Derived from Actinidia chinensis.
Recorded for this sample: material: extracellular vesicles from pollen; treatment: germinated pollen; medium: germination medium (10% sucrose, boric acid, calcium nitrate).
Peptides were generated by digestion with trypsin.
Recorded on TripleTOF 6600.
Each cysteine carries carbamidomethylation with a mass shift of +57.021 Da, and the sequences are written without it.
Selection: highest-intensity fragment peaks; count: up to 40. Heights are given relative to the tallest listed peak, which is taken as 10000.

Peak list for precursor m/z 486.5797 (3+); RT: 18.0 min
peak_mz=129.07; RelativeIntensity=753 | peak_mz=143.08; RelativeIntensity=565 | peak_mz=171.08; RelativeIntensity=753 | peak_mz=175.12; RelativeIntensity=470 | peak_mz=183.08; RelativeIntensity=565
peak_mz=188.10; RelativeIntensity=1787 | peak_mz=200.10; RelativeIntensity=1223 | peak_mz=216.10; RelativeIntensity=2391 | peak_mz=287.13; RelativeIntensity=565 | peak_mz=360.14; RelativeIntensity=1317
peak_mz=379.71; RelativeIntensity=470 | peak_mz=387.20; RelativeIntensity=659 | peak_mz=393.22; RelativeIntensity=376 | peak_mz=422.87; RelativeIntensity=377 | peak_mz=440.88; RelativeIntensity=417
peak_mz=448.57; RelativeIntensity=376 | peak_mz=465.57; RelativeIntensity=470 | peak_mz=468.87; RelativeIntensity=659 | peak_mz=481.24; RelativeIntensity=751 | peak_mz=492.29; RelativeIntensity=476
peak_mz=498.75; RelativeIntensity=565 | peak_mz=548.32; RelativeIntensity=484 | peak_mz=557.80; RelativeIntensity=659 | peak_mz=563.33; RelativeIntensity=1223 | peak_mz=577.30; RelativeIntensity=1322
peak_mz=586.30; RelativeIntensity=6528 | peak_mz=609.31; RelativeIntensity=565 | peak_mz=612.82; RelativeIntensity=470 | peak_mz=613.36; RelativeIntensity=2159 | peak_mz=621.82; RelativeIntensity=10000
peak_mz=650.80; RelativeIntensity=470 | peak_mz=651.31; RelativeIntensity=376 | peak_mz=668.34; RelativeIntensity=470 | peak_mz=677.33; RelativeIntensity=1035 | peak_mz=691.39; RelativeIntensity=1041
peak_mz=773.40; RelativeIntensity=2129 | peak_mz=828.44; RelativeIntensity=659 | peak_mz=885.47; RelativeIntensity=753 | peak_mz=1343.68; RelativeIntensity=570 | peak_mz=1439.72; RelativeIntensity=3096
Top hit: NTAGTQGHQAVAFR, 99%
Theoretical neutral mass: 1456.7171 Da; Backbone bonds with an ion: 11 of 13; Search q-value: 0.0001; Precursor neutral mass: 1456.717 Da; Order not fixed by the main ion series: T5-Q6, A12-F13
Peak identities: internal AG = 129.07 | y1 = 175.12 | a2 = 188.10 | internal QA = 200.10 | b2 = 216.10 | b3 = 287.13 | y3 = 393.22 | y13^3 = 448.57 | y4 = 492.29 | y9-17^2 = 498.75 | y10^2 = 557.80 | y5 = 563.33 | y11-18^2 = 577.30 | y11^2 = 586.30 | y12-18^2 = 612.82 | y12^2 = 621.82 | y6 = 691.39 | y7 = 828.44 | y8 = 885.47 | y13 = 1343.68